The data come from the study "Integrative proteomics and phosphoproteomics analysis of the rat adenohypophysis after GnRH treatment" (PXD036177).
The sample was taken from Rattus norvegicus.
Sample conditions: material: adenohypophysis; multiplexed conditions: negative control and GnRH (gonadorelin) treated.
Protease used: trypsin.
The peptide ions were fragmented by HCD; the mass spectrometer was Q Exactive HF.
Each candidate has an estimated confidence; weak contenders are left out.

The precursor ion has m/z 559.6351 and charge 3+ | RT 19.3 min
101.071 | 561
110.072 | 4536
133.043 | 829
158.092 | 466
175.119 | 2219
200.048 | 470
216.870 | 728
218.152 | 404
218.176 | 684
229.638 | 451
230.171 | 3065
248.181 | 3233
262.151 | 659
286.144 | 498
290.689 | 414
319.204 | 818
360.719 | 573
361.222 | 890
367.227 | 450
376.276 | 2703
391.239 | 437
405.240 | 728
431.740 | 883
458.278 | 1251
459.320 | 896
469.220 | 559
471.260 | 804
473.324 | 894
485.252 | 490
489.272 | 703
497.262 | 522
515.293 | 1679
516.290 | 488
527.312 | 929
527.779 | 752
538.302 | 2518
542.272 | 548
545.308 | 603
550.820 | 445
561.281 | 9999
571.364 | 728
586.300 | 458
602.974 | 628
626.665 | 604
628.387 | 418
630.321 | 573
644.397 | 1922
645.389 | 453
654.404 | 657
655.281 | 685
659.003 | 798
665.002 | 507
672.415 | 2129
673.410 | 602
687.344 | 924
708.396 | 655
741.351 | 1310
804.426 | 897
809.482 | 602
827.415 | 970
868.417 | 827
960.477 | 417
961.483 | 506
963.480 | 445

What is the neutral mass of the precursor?
Neutral mass: 1675.883 Da; formula: (m/z − 1.00728) × 3.

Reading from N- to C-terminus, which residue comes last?
Lysine, written K.

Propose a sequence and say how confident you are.
- (tmt)-VEITHC(cam)GQM(ox)K(tmt) | near certain, 99%

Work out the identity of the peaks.
Q immonium	101.071
H immonium	110.072
C(cam) immonium	133.043
intact tag	230.171
y1	376.276
b5++	405.240
b2	458.278
b6++	485.252
precursor-CH4SO+++	538.302
b3	571.364
y4-CH4SO	644.397
b4-H2O	654.404
b4	672.415
y4	708.396
y5-CH4SO	804.426
b5	809.482
y5	868.417